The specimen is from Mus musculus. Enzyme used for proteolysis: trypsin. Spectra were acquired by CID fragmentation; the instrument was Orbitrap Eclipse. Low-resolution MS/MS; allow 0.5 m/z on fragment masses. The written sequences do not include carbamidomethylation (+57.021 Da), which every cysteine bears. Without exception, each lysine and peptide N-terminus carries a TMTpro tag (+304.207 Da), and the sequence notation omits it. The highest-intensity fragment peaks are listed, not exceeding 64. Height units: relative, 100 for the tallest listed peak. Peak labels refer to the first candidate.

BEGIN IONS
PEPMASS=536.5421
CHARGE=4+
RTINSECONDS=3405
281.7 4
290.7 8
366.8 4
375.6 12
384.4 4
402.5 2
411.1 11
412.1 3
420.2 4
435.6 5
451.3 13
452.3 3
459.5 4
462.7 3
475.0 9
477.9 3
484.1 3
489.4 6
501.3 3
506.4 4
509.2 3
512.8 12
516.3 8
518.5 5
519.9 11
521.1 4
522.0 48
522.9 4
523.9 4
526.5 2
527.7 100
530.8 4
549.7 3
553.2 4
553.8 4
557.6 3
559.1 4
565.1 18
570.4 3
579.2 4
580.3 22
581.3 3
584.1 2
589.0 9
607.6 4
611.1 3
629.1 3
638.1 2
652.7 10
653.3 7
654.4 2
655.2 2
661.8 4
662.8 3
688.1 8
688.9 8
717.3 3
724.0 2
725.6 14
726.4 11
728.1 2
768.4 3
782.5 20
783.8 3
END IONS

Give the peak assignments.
{"y1": 451.3, "y7++": 589.0, "y11+++": 522.0, "b5": 768.4, "b8++": 519.9, "y2 or b3": 580.3, "b10++ or y8++": 652.7, "b12++ or y11++": 782.5, "y1 iso1": 452.3}

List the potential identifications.
AGM[+15.9949]STAQAQHFLEK
How sure: confident, 99%

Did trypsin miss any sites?
There are none.